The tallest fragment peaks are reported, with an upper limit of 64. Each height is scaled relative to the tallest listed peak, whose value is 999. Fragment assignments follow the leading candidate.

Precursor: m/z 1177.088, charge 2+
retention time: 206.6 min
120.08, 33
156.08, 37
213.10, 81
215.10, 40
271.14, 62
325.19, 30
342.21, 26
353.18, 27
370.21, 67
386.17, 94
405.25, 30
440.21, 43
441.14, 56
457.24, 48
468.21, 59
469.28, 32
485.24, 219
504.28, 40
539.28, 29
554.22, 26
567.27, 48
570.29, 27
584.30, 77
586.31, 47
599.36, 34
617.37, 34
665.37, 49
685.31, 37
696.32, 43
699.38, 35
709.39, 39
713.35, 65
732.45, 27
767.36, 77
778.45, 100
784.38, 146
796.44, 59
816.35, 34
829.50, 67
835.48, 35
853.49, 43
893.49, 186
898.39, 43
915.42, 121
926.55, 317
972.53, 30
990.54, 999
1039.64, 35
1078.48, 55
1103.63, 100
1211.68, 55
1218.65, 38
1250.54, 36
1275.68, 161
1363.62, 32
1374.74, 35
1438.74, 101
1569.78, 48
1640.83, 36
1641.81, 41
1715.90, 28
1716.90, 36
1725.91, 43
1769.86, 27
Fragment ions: 156.08 is y1 +H | 213.10 is y2 +G | 586.31 is y5 +M(ox)LI | 699.38 is y6 +I | 796.44 is y7 +P | 893.49 is y8 +P | 990.54 is y9 +P | 1103.63 is y10 +L | 1218.65 is y11 +D | 1275.68 is y12 +G | 1438.74 is y13 +Y | 1569.78 is y14 +M | 1640.83 is y15 +A | 1769.86 is y16 +E | 215.10 is b2 +DV | 386.17 is b4 +GN | 485.24 is b5 +V | 584.30 is b6 +V | 713.35 is b7 +E | 784.38 is b8 +A | 915.42 is b9 +M | 1078.48 is b10 +Y | 1250.54 is b12 +GD | 1363.62 is b13 +L | 829.50 is y8-64 | 926.55 is y9-64 | 1039.64 is y10-64 | 1211.68 is y12-64 | 1374.74 is y13-64 | 468.21 is b5-17 | 567.27 is b6-17 | 696.32 is b7-17 | 767.36 is b8-17 | 898.39 is b9-17 | 457.24 is a5 | 271.14 is internal-VGN | 370.21 is internal-VGNV | 405.25 is internal-LPPP | 665.37 is internal-PPPIM(ox)L
Sequence: DVGNVVEAMYGDLPPPIM(ox)LIGH (almost certain, 99%)
Formula: C105H165N25O32S2
Explained intensity: 81%
Backbone bonds with an ion: 17 of 21

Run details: Sampled organism(s): Homo sapiens. Sample conditions: material: prostate tissue, FFPE radical prostatectomy; extract: whole cell protein extract, FASP digest; method: super-SILAC spike-in, SAX fractionation, Q Exactive. Note that fragmentation was by HCD.